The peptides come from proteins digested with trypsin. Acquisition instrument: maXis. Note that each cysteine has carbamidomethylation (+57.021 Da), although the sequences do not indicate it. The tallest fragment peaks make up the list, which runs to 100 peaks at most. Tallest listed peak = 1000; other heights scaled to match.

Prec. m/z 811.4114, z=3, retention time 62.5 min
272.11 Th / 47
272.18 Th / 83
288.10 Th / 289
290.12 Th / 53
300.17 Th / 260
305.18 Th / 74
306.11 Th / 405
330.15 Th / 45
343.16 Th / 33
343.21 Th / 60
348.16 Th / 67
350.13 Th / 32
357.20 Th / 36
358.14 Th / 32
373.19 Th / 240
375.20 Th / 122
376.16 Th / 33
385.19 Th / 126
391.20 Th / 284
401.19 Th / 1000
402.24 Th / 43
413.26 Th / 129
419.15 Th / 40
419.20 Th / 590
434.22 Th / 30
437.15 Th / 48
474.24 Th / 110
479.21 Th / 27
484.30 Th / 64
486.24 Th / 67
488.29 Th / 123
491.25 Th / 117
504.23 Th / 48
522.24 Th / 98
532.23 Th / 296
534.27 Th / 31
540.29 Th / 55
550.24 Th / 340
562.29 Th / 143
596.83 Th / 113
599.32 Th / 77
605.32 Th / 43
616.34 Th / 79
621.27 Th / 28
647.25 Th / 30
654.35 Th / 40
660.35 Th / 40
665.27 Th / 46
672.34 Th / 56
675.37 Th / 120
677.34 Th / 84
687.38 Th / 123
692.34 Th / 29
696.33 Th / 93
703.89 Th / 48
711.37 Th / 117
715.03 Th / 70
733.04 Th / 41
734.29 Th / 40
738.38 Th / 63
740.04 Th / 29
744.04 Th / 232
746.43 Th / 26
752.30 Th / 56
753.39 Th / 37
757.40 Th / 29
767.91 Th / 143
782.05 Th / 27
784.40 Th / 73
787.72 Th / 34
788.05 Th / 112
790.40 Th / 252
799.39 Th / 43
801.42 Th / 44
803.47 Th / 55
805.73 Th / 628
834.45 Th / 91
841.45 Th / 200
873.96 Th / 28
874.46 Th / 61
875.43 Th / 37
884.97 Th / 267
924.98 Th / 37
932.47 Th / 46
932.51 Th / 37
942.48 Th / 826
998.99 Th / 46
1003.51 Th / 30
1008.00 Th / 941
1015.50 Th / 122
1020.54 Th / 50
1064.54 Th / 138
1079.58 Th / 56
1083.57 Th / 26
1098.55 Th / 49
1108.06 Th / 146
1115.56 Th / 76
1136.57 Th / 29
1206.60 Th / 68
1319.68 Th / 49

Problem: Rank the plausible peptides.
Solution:
#1 AMSIM(ox)NSFINDIFEKLAGESAK [high]

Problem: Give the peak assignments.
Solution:
272.11,b3-H2O
290.12,b3
305.18,y3
330.15,SIM(ox)-H2O internal
343.16,IND internal
348.16,SIM(ox) internal
385.19,b4-H2O
402.24,y8^2+
486.24,b5-CH4SO
491.25,y5
522.24,a5
532.23,b5-H2O
540.29,y10^2+
550.24,b5
562.29,y6
596.83,y11^2+
647.25,b6-NH3
654.35,y12^2+
675.37,y7
711.37,y13^2+
715.03,y19^3+
734.29,b7-NH3
744.04,y20^3+
767.91,y14^2+
803.47,y8
805.73,prec-NH3^3+
841.45,y15^2+
884.97,y16^2+
932.51,y9
1015.50,y18^2+
1079.58,y10
1083.57,y20-CH4SO^2+
1115.56,y20^2+